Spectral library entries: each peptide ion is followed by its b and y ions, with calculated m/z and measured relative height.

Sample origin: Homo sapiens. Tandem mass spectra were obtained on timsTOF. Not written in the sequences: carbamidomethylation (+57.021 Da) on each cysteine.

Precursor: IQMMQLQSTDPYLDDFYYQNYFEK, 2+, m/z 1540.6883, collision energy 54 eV
504.231 [57.0] = b4; 586.287 [87.2] = y4; 700.330 [100.0] = y5; 745.374 [36.0] = b6; 873.432 [45.3] = b7; 960.464 [62.8] = b8; 1154.515 [65.1] = y8; 1176.539 [84.9] = b10

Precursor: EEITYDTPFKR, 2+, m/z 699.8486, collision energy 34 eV
259.092 [100.0] = b2; 372.177 [55.7] = b3; 547.335 [60.4] = y4; 636.288 [33.9] = b5; 648.383 [46.9] = y5; 751.314 [51.0] = b6; 763.410 [43.8] = y6; 926.473 [79.7] = y7; 1027.521 [29.2] = y8; 1140.605 [31.2] = y9;
1269.647 [19.3] = y10

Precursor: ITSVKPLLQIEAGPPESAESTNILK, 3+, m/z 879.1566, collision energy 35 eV
260.197 [23.9] = y2; 490.811 [42.7] = b9^2+; 529.334 [13.4] = b5; 547.353 [45.6] = b10^2+; 611.874 [100.0] = b11^2+; 643.335 [55.7] = y12^2+; 647.392 [38.1] = b12^2+; 671.846 [60.3] = y13^2+; 675.404 [39.7] = y6; 675.903 [33.1] = b13^2+;
707.365 [26.0] = y14^2+; 739.471 [58.6] = b7; 771.886 [38.5] = y15^2+; 772.956 [33.1] = b15^2+; 837.477 [27.2] = b16^2+; 875.483 [27.2] = y8; 916.512 [10.5] = b18^2+; 962.515 [20.5] = y9; 980.614 [28.0] = b9; 981.033 [22.6] = b19^2+;
1091.558 [21.8] = y10; 1167.649 [28.4] = y22^2+; 1188.611 [37.6] = y11; 1188.636 [21.8] = b23^2+; 1222.741 [20.1] = b11; 1285.663 [31.4] = y12; 1293.778 [20.5] = b12; 1342.685 [28.0] = y13; 1350.799 [36.4] = b13

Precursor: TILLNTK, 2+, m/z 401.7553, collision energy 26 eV
248.160 [53.8] = y2; 362.203 [35.1] = y3; 475.287 [42.0] = y4; 588.372 [100.0] = y5; 701.456 [16.8] = y6

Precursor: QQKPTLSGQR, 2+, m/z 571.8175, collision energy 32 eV
257.124 [6.5] = b2; 303.178 [6.8] = y2; 360.199 [11.7] = y3; 385.219 [9.0] = b3; 447.231 [15.7] = y4; 560.315 [8.2] = y5; 583.320 [3.5] = b5; 661.363 [10.4] = y6; 696.404 [7.6] = b6; 758.416 [100.0] = y7;
886.510 [17.6] = y8; 968.516 [2.6] = b9